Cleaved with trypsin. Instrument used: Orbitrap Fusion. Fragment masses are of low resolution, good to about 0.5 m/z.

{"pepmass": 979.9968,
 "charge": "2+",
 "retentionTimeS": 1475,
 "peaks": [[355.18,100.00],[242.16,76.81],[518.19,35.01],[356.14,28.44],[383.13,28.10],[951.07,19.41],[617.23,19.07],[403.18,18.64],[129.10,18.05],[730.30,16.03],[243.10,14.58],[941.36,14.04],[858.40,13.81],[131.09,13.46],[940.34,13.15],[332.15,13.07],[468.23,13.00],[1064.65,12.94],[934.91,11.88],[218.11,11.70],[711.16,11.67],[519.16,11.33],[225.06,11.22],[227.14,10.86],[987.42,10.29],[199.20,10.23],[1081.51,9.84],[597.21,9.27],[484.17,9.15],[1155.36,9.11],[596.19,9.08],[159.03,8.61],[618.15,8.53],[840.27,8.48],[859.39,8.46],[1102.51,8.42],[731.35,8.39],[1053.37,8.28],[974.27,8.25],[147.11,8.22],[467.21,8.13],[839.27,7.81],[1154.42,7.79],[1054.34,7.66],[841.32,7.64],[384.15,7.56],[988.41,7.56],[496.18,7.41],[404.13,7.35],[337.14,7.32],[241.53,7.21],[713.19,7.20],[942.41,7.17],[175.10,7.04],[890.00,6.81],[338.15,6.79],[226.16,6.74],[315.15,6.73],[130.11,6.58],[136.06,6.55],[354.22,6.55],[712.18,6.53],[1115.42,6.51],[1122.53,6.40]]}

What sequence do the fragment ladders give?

Charge 2+ and m/z 979.9968 put the neutral mass of the precursor at 1957.979 Da.

The y ladder begins at 19.018 (water plus a proton) and is read from the C-terminus:
y1 147.11: +128.09 = K/Q
y2 218.11: +71.00 = A
y3 332.15: +114.04 = N
y4 403.18: +71.03 = A
y5 518.19: +115.01 = D
y6 617.23: +99.04 = V
y7 730.30: +113.07 = L/I
y8 858.40: +128.10 = K/Q
y9 987.42: +129.02 = E
y10 1115.42: +128.00 = K/Q
The gap from the last y ion to the whole peptide (MH+) is 843.57, which corresponds to residues not identified by this step

Starting from a proton (1.007), the b series reads from the N-terminus:
b2 242.16: +241.15 = tentatively K/Q + L/I, order unknown
b3 355.18: +113.02 = L/I
b4 468.23: +113.05 = L/I
b5 597.21: +128.98 = E

Across the two ladders, b 597.21 to the complement of y 1115.42: 247.36 = tentatively C(+57.02) + S, order unknown

So far the sequence reads <gap 241.15>LLE<gap 247.36>(K/Q)E(K/Q)LVDANA(K/Q), with masses in place of the unread parts. Mass does not tell L from I, so L stands for either.

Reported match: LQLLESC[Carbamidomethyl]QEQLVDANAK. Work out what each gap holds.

The gap of 241.15 is LQ, calculated 241.143.
The gap of 247.36 is SC[Carbamidomethyl], calculated 247.063.
Whole peptide: calculated 1957.978 Da, measured 1957.979.

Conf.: 0.99
Matched peaks:
129.10,y1-H2O
147.11,y1
218.11,y2
225.06,b2-NH3
242.16,b2
315.15,y3-NH3
332.15,y3
337.14,b3-H2O
355.18,b3
356.14,b3 M+1
403.18,y4
468.23,b4
518.19,y5
519.16,y5 M+1
597.21,b5
617.23,y6
618.15,y6 M+1
730.30,y7
731.35,y7 M+1
858.40,y8
987.42,y9
988.41,y9 M+1
1115.42,y10